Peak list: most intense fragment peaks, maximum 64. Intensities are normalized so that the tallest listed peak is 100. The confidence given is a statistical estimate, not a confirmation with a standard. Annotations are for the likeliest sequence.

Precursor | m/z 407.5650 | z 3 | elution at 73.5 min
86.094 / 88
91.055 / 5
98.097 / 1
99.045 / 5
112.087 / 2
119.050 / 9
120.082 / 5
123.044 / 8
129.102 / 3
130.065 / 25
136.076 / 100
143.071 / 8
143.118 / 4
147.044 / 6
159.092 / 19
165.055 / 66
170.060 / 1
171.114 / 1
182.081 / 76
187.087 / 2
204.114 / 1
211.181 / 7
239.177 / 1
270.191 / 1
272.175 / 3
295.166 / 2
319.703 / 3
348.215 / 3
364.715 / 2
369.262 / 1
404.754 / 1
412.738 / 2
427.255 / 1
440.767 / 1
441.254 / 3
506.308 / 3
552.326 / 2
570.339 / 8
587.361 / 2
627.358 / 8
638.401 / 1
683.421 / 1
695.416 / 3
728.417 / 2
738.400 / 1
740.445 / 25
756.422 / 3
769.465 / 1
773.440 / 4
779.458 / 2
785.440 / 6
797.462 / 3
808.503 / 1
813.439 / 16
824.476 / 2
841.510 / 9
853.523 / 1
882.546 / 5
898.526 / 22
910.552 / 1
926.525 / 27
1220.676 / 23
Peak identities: y(1) at 182.081; y(2) at 295.166; b(2) at 270.191; b(5) at 570.339; b(6) at 756.422; b(8) at 926.525; b(5)-H2O at 552.326; b(6)-H2O at 738.400; a(8) at 898.526; precursor at 1220.676; int(IG-CO) at 143.118; int(IG) at 171.114; imm R-NH3 at 112.087; imm Y at 136.076; imm W at 159.092
Leading candidate: RIKGDWIGLY
Confidence: 98%
Modified residues: none | Formula: C58H89N15O14 | Explained intensity: 45% | Source protein: Protein DENND6A (DENND6A, Q8IWF6) | Protein positions: 496-505 | Stretches of unproven order: R1-I2, K3-D5, I7-G8

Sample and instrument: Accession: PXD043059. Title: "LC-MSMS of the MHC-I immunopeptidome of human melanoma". Taxonomy: Homo sapiens. Recorded for this sample: extract: MHC class I immunoprecipitated peptides. Data were acquired on peptides that had not been treated with a protease. Instrument of acquisition: orbitrap.